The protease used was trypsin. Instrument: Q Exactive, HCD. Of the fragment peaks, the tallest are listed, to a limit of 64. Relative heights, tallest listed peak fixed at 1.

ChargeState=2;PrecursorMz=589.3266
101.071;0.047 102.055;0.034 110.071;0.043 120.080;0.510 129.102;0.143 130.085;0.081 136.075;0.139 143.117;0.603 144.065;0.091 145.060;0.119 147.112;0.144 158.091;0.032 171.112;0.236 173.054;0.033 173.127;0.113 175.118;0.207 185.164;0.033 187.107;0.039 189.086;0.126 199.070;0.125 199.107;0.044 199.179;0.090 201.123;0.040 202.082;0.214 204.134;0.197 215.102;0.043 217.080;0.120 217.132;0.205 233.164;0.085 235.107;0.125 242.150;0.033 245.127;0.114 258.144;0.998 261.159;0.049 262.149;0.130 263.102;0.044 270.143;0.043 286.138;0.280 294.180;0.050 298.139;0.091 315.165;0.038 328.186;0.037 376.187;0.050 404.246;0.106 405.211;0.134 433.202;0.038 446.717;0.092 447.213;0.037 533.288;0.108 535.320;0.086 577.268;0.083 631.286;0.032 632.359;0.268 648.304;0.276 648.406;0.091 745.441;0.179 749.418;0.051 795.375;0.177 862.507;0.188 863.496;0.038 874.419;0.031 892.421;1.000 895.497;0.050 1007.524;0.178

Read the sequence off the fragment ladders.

The precursor sits at m/z 589.3266 with charge 2+, so the neutral mass is 1176.639 Da.

We read the y series from the C-terminus, starting from water plus a proton (19.018):
y1 147.112: +128.094 = K
y2 204.134: +57.022 = G
y4 404.246: +200.112 = a mass that would fit L/I + S, or T + V
y5 533.288: +129.042 = E
y6 632.359: +99.071 = V
y7 745.441: +113.082 = L/I
y9 1007.524: +262.083 = a mass that would fit D + F, or M + M
Interval from the last y ion to the full peptide (MH+): 170.12 = a mass that would fit A + V, or G + L/I

b series, N-terminal residue first, counted from a proton (1.007):
b2 171.112: +170.105 = a mass that would fit A + V, or G + L/I
b3 286.138: +115.026 = D
b4 433.202: +147.064 = F

These steps get as far as {170.105}DFLVE{200.112}GK, leaving the gaps open. Leu and Ile weigh the same, so both are written L.

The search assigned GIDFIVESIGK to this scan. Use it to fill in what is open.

GI accounts for the 170.105 gap (calc. 170.106).
SI accounts for the 200.112 gap (calc. 200.116).
Whole peptide: calculated 1176.639 Da, measured 1176.639.

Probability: 0.99
Fragment assignments:
147.11: y1
204.13: y2
404.25: y4
533.29: y5
632.36: y6
745.44: y7
1007.52: y9
171.11: b2
286.14: b3
433.20: b4
129.10: y1-H2O
130.09: y1-NH3
187.11: y2-NH3
143.12: a2
258.14: a3
405.21: a4
173.13: internal SI-CO
189.09: internal ES-CO
199.07: internal ES-H2O
201.12: internal SI
217.08: internal ES
233.16: internal FI-CO
235.11: internal DF-CO
261.16: internal FI
263.10: internal DF
376.19: internal IDF
102.06: Imm-E
120.08: Imm-F